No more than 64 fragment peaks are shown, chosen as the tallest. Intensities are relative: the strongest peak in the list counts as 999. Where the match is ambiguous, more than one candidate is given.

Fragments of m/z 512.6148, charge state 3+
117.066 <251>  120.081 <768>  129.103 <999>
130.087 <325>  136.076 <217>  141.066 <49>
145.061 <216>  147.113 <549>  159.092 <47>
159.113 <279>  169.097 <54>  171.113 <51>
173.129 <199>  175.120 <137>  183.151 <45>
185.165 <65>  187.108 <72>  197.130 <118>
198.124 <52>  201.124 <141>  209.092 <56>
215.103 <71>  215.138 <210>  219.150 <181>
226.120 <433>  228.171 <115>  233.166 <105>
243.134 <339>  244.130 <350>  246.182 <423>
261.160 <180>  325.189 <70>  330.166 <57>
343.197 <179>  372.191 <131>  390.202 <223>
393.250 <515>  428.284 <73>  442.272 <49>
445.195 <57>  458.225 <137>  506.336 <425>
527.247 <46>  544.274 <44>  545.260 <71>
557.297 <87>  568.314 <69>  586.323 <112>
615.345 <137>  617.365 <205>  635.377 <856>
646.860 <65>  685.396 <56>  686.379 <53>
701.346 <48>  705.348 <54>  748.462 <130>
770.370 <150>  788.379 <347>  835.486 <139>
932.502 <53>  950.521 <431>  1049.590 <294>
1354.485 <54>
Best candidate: GSVDKVDSIEIFVK (near certain)
Modified residues: none
Elemental formula: C69H114N16O23
Monoisotopic mass: 1534.8243 Da
Error: -1.1 ppm
Bonds covered: 11 of 13
From protein: W2 domain-containing protein (BJF96_g1679, A0A2J8EY37)
Location: 283-296
Species: Verticillium dahliae
Residues the ladder does not order: G1-S2, D4-K5
Fragment annotation:
mz,ion
129.103,y1-H2O
635.377,y5
120.081,F immonium
147.113,y1
393.250,y3
226.120,b3-H2O
950.521,y8
506.336,y4
246.182,y2
244.130,b3
788.379,b8
243.134,int(IE)
130.087,y1-NH3
1049.590,y9
159.113,int(SV-CO)
117.066,a2
390.202,int(EIF)
145.061,b2
215.138,int(IE-CO)
617.365,y5-H2O
173.129,int(SI-CO)
261.160,int(IF)
343.197,int(VDK)
770.370,b8-H2O
201.124,int(SI)
835.486,y7
458.225,int(DKVD)
372.191,int(EIF-H2O)
748.462,y6
197.130,y3²⁺
228.171,y2-H2O
586.323,b6
233.166,int(IF-CO)
187.108,int(SV)
215.103,int(VD)
568.314,b6-H2O
646.860,y11²⁺
445.195,int(DSIE)
330.166,int(SIE)
169.097,int(SV-H2O)
932.502,y8-H2O
701.346,b7

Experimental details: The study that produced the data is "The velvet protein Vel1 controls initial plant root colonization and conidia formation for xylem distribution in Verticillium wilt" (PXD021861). Sampled organism(s): Verticillium dahliae JR2. The sample: strain: JR2; material: mycelium; medium: potato dextrose medium; time: 72 h growth; extract: GFP-Trap affinity pull-down. Protein cleavage by trypsin. Data acquired on Q Exactive HF. The peak lists were processed by MaxQuant, which moves fragments of known charge to their 1+ m/z.